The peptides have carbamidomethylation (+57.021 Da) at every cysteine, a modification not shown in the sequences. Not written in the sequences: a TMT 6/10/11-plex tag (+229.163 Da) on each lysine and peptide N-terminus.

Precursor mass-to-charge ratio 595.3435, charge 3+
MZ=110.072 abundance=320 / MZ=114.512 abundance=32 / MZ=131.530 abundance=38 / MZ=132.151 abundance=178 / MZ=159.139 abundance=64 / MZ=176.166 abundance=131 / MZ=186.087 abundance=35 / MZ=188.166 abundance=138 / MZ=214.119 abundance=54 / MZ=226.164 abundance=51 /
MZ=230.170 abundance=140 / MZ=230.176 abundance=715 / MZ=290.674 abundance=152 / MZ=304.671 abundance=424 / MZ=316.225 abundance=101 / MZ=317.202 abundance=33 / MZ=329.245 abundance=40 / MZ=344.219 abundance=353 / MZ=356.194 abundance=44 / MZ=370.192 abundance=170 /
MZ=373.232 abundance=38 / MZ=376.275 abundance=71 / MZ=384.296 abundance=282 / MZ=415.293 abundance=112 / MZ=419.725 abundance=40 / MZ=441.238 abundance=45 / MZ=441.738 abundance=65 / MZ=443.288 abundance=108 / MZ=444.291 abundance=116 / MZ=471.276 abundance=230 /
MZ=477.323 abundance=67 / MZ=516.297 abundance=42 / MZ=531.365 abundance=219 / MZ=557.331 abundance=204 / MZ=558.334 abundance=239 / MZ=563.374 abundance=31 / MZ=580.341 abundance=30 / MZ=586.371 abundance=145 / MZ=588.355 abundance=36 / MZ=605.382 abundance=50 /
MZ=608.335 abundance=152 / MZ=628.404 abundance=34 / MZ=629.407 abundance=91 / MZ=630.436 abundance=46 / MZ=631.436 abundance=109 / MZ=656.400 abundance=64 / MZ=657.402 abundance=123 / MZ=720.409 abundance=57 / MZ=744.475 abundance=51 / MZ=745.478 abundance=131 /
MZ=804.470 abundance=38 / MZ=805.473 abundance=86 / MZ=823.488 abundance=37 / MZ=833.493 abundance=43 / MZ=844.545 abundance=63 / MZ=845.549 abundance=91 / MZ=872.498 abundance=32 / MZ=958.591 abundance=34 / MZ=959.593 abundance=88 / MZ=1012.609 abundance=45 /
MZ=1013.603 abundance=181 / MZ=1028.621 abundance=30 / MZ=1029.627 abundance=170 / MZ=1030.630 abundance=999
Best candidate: SPGHMVILDQTK (firm, 99%)
PTMs: only the fixed ones
Molecular formula: C73[13C]8H136N18[15N]2O22S
Mass error: +1.1 ppm
Matched intensity: 23%
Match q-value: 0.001
Source protein: SAFB-like transcription modulator (SLTM, Q9NWH9)
Protein positions: 553-564
Labelled peaks:
b4++ 304.671
imm(H) 110.072
b3 471.276
b5++ 370.192
b4 608.335
cleaved tag 230.170
y1 376.275
y2 477.323
y4 720.409
y3 605.382
y5 833.493
b6++ 419.725
y3-NH3 588.355
b1 317.202
a4 580.341
y7-NH3 1028.621

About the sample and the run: Sample from Homo sapiens. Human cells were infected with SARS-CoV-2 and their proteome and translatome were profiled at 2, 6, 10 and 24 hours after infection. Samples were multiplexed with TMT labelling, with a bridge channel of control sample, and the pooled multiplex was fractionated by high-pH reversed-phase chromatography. Proteins were proteolysed with trypsin. Instrument and fragmentation method: Q Exactive HF, HCD.